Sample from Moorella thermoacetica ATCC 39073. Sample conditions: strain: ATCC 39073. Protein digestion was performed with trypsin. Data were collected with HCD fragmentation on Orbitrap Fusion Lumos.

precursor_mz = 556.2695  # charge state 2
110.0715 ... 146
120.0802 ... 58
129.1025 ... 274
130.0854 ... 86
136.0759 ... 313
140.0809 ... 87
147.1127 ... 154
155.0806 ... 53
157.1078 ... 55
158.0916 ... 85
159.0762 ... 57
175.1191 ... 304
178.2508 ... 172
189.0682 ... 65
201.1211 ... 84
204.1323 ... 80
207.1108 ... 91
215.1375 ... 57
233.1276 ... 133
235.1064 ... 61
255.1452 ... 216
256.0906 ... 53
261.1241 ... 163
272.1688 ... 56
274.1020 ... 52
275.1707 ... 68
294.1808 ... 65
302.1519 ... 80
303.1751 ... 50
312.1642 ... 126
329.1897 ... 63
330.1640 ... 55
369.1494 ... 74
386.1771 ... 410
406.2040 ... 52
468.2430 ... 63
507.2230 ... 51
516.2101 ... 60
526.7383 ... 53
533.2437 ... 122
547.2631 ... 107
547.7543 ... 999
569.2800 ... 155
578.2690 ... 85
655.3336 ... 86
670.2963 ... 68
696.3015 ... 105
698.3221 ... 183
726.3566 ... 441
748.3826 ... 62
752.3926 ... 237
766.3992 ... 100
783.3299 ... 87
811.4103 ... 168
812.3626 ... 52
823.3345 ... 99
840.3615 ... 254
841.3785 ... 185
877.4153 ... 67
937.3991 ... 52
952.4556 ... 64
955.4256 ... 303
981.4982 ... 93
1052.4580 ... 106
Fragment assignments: y1 +R (175.1191), y2 +P (272.1688), y3 +G (329.1897), y6 +FYS (726.3566), y7 +D (841.3785), y8 +N (955.4256), b3 +RND (386.1771), b4 +F (533.2437), b5 +Y (696.3015), b6 +S (783.3299), b7 +G (840.3615), b8 +P (937.3991), y1-H2O (157.1078), y1-NH3 (158.0916), y2-NH3 (255.1452), y3-NH3 (312.1642), b3-NH3 (369.1494), b4-NH3 (516.2101), b7-NH3 (823.3345), a7 (812.3626), p-H2O++ (547.2631), p-NH3++ (547.7543), GP internal (155.0806), F immonium (120.0802), Y immonium (136.0759)
What it could be:
  RNDFYSGPR	99%
Mods: none | Error: +3.4 ppm | Bond coverage: 8 of 8 | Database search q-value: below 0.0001 | Stretches of unproven order: none